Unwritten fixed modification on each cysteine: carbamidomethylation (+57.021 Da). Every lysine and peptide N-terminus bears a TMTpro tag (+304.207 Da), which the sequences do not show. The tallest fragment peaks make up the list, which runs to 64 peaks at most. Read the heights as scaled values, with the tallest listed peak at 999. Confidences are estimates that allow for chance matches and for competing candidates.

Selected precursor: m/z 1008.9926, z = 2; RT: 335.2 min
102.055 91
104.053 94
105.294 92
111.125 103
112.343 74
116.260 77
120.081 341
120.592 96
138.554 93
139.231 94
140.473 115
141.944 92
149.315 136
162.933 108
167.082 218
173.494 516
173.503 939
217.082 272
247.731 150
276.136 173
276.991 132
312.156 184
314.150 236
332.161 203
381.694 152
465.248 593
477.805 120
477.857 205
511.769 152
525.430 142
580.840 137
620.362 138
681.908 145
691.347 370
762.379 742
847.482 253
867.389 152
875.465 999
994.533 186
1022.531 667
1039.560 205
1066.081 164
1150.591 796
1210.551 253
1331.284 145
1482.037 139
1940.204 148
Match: CPEALFQPSFLGMES
ID confidence: 90%
Other contenders: none in contention
Modifications: only the fixed ones; Theoretical neutral mass: 2015.9657 Da; Share of listed intensity explained: 51%; Backbone bonds with an ion: 6 of 14; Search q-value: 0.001; Observed mass: 2015.971 Da
Peak identities:
m/z 875.465: b5
m/z 1150.591: b7
m/z 762.379: b4
m/z 1022.531: b6
m/z 465.248: b1
m/z 691.347: b3
m/z 120.081: immonium F
m/z 217.082: y2-H2O
m/z 314.150: int. PSF-H2O
m/z 332.161: int. PSF
m/z 994.533: a6
m/z 276.136: int. FQ
m/z 867.389: y8
m/z 104.053: immonium M
m/z 102.055: immonium E

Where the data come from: organism=Mus musculus. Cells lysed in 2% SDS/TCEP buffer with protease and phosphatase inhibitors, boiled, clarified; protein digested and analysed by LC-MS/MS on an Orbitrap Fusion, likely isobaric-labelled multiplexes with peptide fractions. The sample was digested using trypsin. MS instrument: Orbitrap Fusion | fragmentation: HCD.